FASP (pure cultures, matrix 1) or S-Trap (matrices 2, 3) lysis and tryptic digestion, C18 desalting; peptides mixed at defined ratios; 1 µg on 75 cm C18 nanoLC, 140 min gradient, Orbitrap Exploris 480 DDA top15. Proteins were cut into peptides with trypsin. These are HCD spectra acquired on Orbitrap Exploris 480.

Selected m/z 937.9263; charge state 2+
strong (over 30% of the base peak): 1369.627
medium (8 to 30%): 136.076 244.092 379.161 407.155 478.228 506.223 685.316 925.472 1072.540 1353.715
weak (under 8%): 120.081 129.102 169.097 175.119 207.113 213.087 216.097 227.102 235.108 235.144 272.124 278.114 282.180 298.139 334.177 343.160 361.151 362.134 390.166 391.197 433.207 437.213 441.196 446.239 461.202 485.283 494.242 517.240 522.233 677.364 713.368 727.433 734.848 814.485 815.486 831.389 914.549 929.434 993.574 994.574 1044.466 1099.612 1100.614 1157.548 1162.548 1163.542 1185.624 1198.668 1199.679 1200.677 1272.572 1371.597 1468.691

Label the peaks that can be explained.
120.08: imm F, 136.08: imm Y, 175.12: y1, 207.11: AY-CO internal, 213.09: PD internal, 216.10: a3, 235.11: AY internal, 244.09: b3, 379.16: a4, 407.16: b4, 437.21: y3, 441.20: PDLD internal, 478.23: a5, 506.22: b5, 685.32: y11++, 734.85: y12++, 831.39: b8, 929.43: y7, 1044.47: y8, 1157.55: y9, 1272.57: y10, 1369.63: y11, 1468.69: y12

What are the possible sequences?
GDAYVPDLDTDYLFDR - 99%
Probably mixed in: LGYGMPALFPDEVPGGVR [z=2] - 334.18: b3, 391.20: b4, 485.28: y5, 925.47: y9, 1072.54: y10, 1185.62: y11, 1353.72: y13